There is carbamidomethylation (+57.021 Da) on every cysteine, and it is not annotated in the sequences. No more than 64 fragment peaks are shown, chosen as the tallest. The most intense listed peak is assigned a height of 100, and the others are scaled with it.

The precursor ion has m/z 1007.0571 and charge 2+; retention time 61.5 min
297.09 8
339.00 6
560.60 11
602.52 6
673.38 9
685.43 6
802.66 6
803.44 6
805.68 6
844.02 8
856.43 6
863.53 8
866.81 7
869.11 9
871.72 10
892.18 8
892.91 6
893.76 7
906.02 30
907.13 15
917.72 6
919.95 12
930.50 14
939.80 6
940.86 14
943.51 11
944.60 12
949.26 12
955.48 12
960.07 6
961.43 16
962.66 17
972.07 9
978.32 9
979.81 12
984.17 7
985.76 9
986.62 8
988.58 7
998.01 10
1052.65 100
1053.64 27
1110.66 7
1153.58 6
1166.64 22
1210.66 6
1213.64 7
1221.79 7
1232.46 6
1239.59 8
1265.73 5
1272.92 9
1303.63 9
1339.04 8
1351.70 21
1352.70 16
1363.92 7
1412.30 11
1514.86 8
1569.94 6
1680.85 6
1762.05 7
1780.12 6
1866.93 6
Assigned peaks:
- 673.38: y6
- 955.48: y10
- 1052.65: y11 +P
- 1166.64: y12 +N
- 1351.70: y14 +GQ
- 1514.86: y15 +Y
- 961.43: b10
- 1680.85: b18
- 1866.93: b20 +VS
- 1762.05: b19-H2O
- 943.51: b10-H2O or y19^2
- 998.01: p-H2O^2
- 1053.64: y11 iso1
- 1352.70: y14 iso1
Plausible peptides:
1) GAASVLYGQNPPGGAINLVSK: near certain, 99%
Molecular formula: C89H145N25O28
Theoretical neutral mass: 2012.0691 Da
Error: +15.2 ppm
Matched intensity: 38%
Bond coverage: 8 of 20
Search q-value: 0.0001
Neutral mass: 2012.100 Da

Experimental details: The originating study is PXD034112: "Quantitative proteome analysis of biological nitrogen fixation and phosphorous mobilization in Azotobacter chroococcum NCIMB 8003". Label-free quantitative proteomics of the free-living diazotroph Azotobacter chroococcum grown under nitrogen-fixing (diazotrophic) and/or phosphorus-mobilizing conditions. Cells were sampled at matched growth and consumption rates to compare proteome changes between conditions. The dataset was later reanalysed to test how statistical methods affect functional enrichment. Proteins were cut into peptides with trypsin. Peptides were fragmented with CID and the spectra were recorded on Orbitrap Fusion. Fragment tolerance: 0.5 m/z.